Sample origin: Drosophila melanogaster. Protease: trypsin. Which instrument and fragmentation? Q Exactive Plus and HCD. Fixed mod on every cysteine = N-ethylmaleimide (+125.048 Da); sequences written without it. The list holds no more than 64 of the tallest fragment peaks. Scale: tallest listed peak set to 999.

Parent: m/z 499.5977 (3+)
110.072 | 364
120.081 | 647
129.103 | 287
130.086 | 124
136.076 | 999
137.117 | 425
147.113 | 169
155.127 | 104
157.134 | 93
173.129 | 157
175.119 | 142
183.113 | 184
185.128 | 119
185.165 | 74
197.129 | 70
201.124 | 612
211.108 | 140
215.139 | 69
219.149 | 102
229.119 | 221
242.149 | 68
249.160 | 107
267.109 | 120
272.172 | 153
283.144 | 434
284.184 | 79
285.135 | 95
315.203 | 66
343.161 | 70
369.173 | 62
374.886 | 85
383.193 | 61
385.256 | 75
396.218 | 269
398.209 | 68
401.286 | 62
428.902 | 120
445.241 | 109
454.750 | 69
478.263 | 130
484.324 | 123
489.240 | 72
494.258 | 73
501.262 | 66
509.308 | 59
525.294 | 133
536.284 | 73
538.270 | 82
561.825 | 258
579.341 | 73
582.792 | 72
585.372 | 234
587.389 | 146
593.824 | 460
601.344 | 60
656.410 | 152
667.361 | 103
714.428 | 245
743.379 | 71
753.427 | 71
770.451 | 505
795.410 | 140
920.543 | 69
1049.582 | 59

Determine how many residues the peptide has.
11 residues.

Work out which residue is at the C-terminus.
K = lysine.

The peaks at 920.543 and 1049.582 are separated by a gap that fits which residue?
The gap amounts to 129.039; the matching residue is glutamate (E) at residue mass 129.043.

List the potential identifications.
YFHEILRPFM(ox)K
Probability: 0.99

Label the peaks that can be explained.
{"110.072": "immonium H", "120.081": "immonium F", "129.103": "y1-H2O", "130.086": "y1-NH3", "136.076": "immonium Y", "147.113": "y1", "283.144": "a2", "396.218": "y9(3+)", "445.241": "y10(3+)", "478.263": "p-CH4SO(3+)", "525.294": "y8(2+)", "538.270": "y4", "561.825": "y9-CH4SO(2+)", "593.824": "y9(2+)", "667.361": "y10(2+)", "920.543": "y7", "1049.582": "y8"}